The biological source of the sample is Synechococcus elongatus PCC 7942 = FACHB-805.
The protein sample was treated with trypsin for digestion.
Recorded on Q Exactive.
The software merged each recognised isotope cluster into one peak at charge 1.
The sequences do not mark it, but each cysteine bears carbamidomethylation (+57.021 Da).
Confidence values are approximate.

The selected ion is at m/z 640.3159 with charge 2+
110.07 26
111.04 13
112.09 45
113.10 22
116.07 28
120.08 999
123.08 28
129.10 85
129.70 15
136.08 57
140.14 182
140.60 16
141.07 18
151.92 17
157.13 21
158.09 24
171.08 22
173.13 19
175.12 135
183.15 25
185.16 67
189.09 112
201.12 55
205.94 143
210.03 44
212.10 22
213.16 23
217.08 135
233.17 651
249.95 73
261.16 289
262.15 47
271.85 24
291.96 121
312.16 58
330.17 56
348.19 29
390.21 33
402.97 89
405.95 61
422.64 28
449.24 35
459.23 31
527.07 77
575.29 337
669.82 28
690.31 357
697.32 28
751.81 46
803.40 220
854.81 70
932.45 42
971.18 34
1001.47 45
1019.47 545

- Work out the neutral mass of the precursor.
  The m/z less the proton mass (1.00728), all multiplied by 2, is 1278.617 Da.

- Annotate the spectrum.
  y1 = 175.12 | y2 = 262.15 | y3 = 390.21 | y6 = 575.29 | y7 = 690.31 | y8 = 803.40 | y9 = 932.45 | y10 = 1019.47 | b2 = 261.16 | b3 = 348.19 | y1-NH3 = 158.09 | b4-H2O = 459.23 | b10-NH3 = 1001.47 | a2 = 233.17 | int LS-CO = 173.13 | int SE-CO = 189.09 | int LS = 201.12 | int SE = 217.08 | imm. R-NH3 = 112.09 | imm. F = 120.08

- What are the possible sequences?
  - FLSELDGGAQSR (0.99)

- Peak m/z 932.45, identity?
  m/z 932.45 is labelled y9, which refers to the last 9 residues (ELDGGAQSR), charge 1+.

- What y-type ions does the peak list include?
  y1, y2, y3, y6, y7, y8, y9 and y10.